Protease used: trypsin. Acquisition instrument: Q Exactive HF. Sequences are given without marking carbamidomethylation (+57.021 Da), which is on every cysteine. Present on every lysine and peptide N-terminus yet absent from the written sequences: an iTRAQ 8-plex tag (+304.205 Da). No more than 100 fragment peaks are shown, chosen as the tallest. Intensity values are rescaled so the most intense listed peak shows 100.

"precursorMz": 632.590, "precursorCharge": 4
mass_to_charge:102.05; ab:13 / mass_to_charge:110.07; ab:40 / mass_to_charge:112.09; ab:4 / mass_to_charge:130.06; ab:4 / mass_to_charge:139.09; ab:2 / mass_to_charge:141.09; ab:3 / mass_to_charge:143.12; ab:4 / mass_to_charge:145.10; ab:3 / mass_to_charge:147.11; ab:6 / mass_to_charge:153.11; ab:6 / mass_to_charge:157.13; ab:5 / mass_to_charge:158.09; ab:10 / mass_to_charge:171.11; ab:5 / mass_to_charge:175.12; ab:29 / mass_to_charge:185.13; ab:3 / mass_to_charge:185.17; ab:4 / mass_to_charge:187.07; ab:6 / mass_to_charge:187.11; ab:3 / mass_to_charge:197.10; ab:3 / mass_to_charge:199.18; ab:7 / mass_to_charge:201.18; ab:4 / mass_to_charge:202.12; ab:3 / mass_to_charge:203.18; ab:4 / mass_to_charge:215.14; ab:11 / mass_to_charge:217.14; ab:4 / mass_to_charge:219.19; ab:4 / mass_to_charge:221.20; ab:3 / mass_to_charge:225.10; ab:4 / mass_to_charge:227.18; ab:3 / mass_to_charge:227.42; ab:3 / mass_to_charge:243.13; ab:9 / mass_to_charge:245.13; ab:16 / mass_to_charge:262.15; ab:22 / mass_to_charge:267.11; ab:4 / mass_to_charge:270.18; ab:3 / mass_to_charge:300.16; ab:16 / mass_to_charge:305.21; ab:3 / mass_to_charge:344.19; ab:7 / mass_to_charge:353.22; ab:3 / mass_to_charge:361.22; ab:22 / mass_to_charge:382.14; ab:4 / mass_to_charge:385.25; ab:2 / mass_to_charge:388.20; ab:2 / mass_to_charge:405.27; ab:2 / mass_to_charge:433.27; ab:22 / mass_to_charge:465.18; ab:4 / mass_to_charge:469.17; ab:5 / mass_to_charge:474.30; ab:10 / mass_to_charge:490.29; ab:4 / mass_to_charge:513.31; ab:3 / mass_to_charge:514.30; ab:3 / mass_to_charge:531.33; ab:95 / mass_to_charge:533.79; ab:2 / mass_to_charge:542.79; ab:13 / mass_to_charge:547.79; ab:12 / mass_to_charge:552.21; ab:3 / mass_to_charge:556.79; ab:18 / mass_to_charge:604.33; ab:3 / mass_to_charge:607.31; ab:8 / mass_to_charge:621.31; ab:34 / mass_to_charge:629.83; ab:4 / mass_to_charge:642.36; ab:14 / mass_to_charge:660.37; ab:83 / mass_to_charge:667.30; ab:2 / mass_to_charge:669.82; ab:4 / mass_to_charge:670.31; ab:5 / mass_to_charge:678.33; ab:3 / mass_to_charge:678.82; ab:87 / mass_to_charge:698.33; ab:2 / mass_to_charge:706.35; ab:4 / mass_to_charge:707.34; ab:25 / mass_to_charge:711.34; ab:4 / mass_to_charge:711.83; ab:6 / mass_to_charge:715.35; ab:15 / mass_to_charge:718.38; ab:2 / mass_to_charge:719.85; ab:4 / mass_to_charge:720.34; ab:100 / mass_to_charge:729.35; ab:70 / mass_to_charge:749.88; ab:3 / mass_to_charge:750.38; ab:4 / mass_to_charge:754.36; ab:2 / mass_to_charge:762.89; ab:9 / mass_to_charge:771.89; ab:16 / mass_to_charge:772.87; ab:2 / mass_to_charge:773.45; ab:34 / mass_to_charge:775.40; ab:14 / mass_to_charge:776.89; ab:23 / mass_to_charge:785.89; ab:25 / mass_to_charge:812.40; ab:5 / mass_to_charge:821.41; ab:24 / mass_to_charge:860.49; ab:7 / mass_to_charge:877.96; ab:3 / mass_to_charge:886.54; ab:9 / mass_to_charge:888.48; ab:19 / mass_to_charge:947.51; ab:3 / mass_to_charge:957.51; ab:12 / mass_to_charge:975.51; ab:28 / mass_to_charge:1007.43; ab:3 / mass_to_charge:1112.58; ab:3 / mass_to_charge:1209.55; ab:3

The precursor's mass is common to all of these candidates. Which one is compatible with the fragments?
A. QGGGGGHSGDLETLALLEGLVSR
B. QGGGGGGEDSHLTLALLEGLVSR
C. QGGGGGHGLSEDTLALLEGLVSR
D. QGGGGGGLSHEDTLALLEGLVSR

D.

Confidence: confident
Ions assigned:
  175.12 y1
  262.15 y2
  361.22 y3
  474.30 y4
  531.33 y5
  660.37 y6
  773.45 y7
  886.54 y8
  433.27 b1
  490.29 b2
  604.33 b4
  718.38 b6
  775.40 b7
  888.48 b8
  975.51 b9
  1112.58 b10
  556.79 b10++
  621.31 b11++
  678.82 b12++
  729.35 b13++
  785.89 b14++
  821.41 b15++
  877.96 b16++
  158.09 y1-NH3
  245.13 y2-NH3
  344.19 y3-NH3
  513.31 y5-H2O
  514.30 y5-NH3
  642.36 y6-H2O
  957.51 b9-H2O
  547.79 b10-H2O++
  669.82 b12-H2O++
  670.31 b12-NH3++
  720.34 b13-H2O++
  776.89 b14-H2O++
  812.40 b15-H2O++
  405.27 a1
  860.49 a8
  947.51 a9
  143.12 int. GL-CO
  157.13 int. LA-CO
  171.11 int. GL
  185.13 int. LA
  187.07 int. EG
  187.11 int. VS
  197.10 int. SH-CO
  199.18 int. LL-CO
  215.14 int. TL
  225.10 int. SH
  227.18 int. LL
  243.13 int. LE
  267.11 int. HE
  270.18 int. GLV
  300.16 int. LEG
  382.14 int. HED
  469.17 int. SHED
  102.05 E immonium
  110.07 H immonium
  112.09 R-NH3 immonium